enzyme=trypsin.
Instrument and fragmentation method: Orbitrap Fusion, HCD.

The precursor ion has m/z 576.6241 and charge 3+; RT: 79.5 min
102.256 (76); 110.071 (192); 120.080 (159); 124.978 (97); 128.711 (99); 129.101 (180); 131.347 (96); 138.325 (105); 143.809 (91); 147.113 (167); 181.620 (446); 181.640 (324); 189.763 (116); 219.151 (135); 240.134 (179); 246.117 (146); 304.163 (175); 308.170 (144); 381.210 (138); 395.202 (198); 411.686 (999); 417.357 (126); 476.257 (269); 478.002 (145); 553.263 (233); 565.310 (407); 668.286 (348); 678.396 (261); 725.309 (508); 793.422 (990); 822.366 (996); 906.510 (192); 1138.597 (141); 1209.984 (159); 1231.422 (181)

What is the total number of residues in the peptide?
The peptide has 17 residues.

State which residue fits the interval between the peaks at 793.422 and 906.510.
The match is leucine or isoleucine (L/I): gap 113.088, residue mass 113.084.

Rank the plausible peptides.
GIHSVAIDLPGN[+0.9840]GFSDK
How sure: 98%
Alternative assignments: n/a

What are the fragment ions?
147.113 (y1), 553.263 (y5), 668.286 (y6), 725.309 (y7), 822.366 (y8), 411.686 (y8²⁺), 308.170 (b3), 395.202 (b4), 565.310 (b6), 678.396 (b7), 793.422 (b8), 906.510 (b9), 129.101 (y1-H2O), 476.257 (b5-H2O), 110.071 (immonium H), 120.080 (immonium F)

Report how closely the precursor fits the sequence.
The mass error is -1.2 ppm, as the calculated m/z is 576.6248.

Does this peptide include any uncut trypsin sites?
No, none.

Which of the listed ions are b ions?
b3, b4, b6, b7, b8 and b9.

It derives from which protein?
Protein AUXIN RESPONSE 4 (AXR4, Q9FZ33), residues 144 to 160 (shared; other genes: 2).